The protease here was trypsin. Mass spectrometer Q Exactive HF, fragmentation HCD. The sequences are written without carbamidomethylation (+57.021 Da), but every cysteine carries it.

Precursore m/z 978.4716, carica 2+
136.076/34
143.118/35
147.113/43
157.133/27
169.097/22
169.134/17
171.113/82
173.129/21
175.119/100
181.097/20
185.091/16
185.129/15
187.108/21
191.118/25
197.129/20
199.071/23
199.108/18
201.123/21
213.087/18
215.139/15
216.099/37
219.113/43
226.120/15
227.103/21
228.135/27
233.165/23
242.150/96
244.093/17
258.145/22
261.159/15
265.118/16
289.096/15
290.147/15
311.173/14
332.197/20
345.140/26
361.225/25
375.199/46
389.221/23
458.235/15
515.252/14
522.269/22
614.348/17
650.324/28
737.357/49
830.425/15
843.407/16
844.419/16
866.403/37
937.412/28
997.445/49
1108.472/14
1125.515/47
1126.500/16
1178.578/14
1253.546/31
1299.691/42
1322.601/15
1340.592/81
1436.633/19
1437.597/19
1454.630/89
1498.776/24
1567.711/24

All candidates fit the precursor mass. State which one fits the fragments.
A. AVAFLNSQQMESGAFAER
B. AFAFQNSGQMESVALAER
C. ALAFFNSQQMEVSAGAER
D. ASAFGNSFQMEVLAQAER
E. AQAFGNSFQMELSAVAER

Answer: A
Matched b and y ions per candidate: 15 for A, 4 for B, 3 for C, 2 for D and 3 for E.

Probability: 99%
Assigned peaks:
ion	m/z
a2	143.118
b2	171.113
y1	175.119
internal AF-CO	191.118
internal SQ	216.099
internal AF	219.113
internal LN	228.135
internal FL-CO	233.165
b3	242.150
internal FL	261.159
internal AFL	332.197
internal ESGA	345.140
a4	361.225
y3	375.199
b4	389.221
y4	522.269
y6	650.324
y7	737.357
y8	866.403
y9	997.445
y10-NH3	1108.472
y10	1125.515
y11	1253.546
y12-H2O	1322.601
y12	1340.592
y13-H2O	1436.633
y13-NH3	1437.597
y13	1454.630
y14	1567.711